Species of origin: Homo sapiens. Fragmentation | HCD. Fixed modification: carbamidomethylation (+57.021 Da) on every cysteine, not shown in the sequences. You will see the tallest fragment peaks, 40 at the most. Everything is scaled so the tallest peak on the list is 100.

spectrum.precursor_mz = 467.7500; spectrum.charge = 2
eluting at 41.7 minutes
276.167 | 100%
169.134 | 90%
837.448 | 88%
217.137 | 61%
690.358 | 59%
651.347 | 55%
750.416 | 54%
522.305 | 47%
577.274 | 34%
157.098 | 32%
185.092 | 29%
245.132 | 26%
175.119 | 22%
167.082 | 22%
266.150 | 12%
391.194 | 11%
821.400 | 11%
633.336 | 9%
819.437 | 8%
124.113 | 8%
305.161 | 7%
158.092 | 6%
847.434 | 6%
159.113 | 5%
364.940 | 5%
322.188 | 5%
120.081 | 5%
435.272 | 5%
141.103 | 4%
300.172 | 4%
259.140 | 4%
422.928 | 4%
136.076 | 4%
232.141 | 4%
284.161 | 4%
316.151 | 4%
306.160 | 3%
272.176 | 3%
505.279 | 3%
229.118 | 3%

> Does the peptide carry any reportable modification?
None.

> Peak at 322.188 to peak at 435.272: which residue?
The two peaks differ by 113.084; this matches leucine or isoleucine (L/I), residue mass 113.084.

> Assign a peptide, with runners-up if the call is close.
#1 PSVESLFR (0.90)

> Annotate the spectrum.
120.081 = imm(F) | 157.098 = a2 | 158.092 = y1-NH3 | 167.082 = b2-H2O | 175.119 = y1 | 185.092 = b2 | 229.118 = VE internal | 266.150 = b3-H2O | 284.161 = b3 | 305.161 = y2-NH3 | 316.151 = SVE internal | 322.188 = y2 | 435.272 = y3 | 505.279 = y4-NH3 | 522.305 = y4 | 633.336 = y5-H2O | 651.347 = y5 | 750.416 = y6 | 819.437 = y7-H2O | 837.448 = y7

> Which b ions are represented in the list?
b2 and b3.